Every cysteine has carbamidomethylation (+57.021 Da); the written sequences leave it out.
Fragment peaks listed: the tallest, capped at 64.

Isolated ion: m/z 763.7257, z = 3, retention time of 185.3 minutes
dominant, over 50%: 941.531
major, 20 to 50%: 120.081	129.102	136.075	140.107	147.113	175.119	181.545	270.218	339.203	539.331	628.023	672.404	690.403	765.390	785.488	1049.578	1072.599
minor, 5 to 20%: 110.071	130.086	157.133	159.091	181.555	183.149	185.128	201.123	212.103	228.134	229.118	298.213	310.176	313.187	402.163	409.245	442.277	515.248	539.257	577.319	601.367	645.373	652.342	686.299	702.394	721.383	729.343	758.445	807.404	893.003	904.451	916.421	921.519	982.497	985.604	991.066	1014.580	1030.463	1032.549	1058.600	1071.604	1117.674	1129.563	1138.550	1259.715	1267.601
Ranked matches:
  K(+56.03)IWCFGPDGTGPNILTDITK 0.40
  something unlisted 0.60
Annotation:
| m/z | ion |
|---|---|
| 147.113 | y1 |
| 577.319 | y5 |
| 690.403 | y6 |
| 1014.580 | y9 |
| 1071.604 | y10 |
| 721.383 | y14(2+) |
| 298.213 | b2 |
| 129.102 | y1-H2O |
| 130.086 | y1-NH3 |
| 157.133 | a1 |
| 270.218 | a2 |
| 120.081 | imm F |
| 159.091 | imm W |

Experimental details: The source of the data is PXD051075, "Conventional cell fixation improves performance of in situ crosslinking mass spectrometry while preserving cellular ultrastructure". Organisms in this study: Escherichia coli and Homo sapiens. The sample: strain: A549; material: cells; treatment: no fixation; dose: 1 mM labeling reagent; time: 30 min labeling; medium: Ham's F-12K with 10% FBS. The protein sample was treated with trypsin for digestion. Acquisition: HCD on Orbitrap Eclipse.